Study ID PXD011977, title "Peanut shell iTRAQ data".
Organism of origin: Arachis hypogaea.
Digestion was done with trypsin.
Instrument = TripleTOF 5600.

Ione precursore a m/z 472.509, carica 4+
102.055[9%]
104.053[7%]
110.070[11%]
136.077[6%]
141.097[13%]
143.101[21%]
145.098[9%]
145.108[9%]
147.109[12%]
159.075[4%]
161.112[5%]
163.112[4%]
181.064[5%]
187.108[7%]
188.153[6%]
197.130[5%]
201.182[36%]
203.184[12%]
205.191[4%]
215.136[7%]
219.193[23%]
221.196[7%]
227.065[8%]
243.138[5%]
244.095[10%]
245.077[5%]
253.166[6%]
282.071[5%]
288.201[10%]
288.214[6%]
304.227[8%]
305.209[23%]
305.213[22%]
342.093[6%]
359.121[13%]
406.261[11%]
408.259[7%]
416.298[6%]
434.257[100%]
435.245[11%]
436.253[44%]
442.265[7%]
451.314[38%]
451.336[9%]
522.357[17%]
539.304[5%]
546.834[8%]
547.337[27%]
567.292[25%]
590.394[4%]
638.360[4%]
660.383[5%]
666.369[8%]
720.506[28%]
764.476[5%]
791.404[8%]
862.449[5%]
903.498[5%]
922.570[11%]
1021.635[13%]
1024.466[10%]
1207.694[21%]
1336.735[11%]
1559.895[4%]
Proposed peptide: [iTRAQ8plex]-MMVDQDVELAK[iTRAQ8plex] [very high]
PTMs: an iTRAQ 8-plex tag on the N-terminus and an iTRAQ 8-plex tag on K11; Calculated monoisotopic mass: 1886.0103 Da; Explained intensity: 27%; Stretches of unproven order: D4-D6, E8-L9
Ion assignments: 102.055 is imm. E | 104.053 is imm. M | 253.166 is y2-NH3++ | 305.213 is whole tag | 359.121 is int(DQD) | 408.259 is a1+ | 436.253 is b1+ | 451.314 is y1+ | 522.357 is y2+ | 539.304 is a2+ | 567.292 is b2+ | 638.360 is a3+ | 666.369 is b3+ | 764.476 is y4+ | 1024.466 is b6+
Likely co-fragmented peptide: [iTRAQ8plex]-EIEDAVSDLRK[iTRAQ8plex] (4+), giving 547.337 is b2+ | 720.506 is y3+ | 791.404 is b4+ | 862.449 is b5+ | 1021.635 is y6+ | 1207.694 is y8+ | 1336.735 is y9+